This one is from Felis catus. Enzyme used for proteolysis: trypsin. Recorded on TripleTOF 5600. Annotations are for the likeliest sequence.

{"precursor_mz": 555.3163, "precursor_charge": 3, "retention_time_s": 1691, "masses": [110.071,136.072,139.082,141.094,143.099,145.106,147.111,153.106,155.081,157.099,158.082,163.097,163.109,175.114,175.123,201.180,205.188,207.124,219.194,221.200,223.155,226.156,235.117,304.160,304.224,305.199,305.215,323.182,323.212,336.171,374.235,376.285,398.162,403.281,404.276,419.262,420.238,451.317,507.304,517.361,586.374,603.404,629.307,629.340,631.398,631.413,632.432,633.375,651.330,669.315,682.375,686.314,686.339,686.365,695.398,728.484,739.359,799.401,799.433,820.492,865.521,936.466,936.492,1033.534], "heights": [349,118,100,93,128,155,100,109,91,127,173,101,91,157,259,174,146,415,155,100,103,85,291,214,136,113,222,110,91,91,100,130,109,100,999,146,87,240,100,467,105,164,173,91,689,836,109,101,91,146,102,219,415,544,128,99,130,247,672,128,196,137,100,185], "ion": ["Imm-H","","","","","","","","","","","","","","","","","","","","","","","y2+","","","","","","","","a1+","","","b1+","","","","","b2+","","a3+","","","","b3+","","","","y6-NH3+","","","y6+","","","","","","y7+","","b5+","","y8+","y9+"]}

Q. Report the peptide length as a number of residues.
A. It has 12 residues.

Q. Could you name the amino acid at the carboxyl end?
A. Arginine, i.e. R.

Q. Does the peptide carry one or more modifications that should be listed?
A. Yes. To report: an iTRAQ 8-plex tag on the N-terminus.

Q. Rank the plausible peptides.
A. [iTRAQ8plex]-VLNPHLGPVEER
Confidence: very strong, 99%

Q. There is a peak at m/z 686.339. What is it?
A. For m/z 686.339, the assignment is y6+: the last 6 residues (GPVEER), charge 1+.

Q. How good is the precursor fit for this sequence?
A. Theoretical m/z = 555.3193, thus error = -5.4 ppm.

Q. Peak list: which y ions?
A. y2, y6, y7, y8 and y9.

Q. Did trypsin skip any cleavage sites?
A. None.